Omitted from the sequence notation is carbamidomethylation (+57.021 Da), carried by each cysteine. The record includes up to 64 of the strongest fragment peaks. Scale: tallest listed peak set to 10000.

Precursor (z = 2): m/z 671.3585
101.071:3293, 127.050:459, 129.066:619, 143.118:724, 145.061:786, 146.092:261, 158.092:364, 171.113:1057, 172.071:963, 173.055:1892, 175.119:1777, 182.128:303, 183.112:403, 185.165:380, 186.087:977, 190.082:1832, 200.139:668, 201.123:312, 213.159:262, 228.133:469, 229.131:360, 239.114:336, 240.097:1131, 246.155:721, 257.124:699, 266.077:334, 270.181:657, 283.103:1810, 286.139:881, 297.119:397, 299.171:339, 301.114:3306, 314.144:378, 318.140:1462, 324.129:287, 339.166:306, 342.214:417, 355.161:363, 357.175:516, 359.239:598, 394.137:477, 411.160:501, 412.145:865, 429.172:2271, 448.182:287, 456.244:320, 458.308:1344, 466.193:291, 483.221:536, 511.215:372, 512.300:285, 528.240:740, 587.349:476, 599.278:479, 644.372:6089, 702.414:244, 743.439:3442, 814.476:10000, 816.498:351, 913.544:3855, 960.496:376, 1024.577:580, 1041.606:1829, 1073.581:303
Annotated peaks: y1 +R (175.119); y2 +A (246.155); y3 +L (359.239); y4 +V (458.308); y5 +E (587.349); y6 +G (644.372); y7 +V (743.439); y8 +A (814.476); y9 +V (913.544); y10 +Q (1041.606); b2 +DG (173.055); b3 +Q (301.114); b4 +Q (429.172); b5 +V (528.240); b6 +A (599.278); y1-NH3 (158.092); y2-NH3 (229.131); y3-NH3 (342.214); y10-NH3 (1024.577); y10-H2O^2 (512.300); b3-H2O (283.103); b4-H2O (411.160); b4-NH3 (412.145); b5-NH3 (511.215); a2 (145.061); internal VA-CO (143.118); internal VA (171.113); internal VL-CO (185.165); internal GQ (186.087); internal QV-CO (200.139); internal VL (213.159); internal QV (228.133); internal QQ (257.124); internal VAV (270.181); internal VGE (286.139); internal QVA (299.171); internal GQQ (314.144); internal AVGE (357.175); imm Q (101.071)
Best match: DGQQVAVGEVLAR [near certain, 99%]
Chemical formula: C56H96N18O20
Explained intensity: 81%
Bond coverage: 11 of 12
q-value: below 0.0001
Taxon: Bordetella bronchiseptica
Measured neutral mass: 1340.702 Da

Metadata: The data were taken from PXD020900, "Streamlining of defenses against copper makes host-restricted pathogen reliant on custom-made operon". The sample under study is from Bordetella bronchiseptica. Digest: trypsin. Which instrument? Q Exactive.